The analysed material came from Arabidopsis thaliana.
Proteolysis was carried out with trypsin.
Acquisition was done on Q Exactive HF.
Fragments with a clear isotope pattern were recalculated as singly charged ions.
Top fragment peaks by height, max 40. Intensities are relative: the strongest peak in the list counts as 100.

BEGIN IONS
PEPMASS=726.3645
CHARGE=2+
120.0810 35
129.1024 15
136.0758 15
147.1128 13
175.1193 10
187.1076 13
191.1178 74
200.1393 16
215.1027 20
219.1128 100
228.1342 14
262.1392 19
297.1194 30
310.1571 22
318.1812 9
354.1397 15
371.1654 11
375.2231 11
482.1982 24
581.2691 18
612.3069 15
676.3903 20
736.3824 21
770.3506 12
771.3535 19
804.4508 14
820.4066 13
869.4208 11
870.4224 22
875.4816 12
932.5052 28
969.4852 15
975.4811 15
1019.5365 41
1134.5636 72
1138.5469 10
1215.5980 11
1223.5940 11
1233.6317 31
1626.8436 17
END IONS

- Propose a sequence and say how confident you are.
  * AFVDSGAQSTIIS[Formyl]K | 90%

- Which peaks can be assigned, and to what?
  - imm F, 120.0810
- y1-H2O, 129.1024
- y1, 147.1128
- int. VD-CO, 187.1076
- a2, 191.1178
- int. VD, 215.1027
- b2, 219.1128
- y2, 262.1392
- b3, 318.1812
- y3, 375.2231
- y6, 676.3903
- y7, 804.4508
- y8, 875.4816
- y9, 932.5052
- y10, 1019.5365
- y11, 1134.5636
- y12, 1233.6317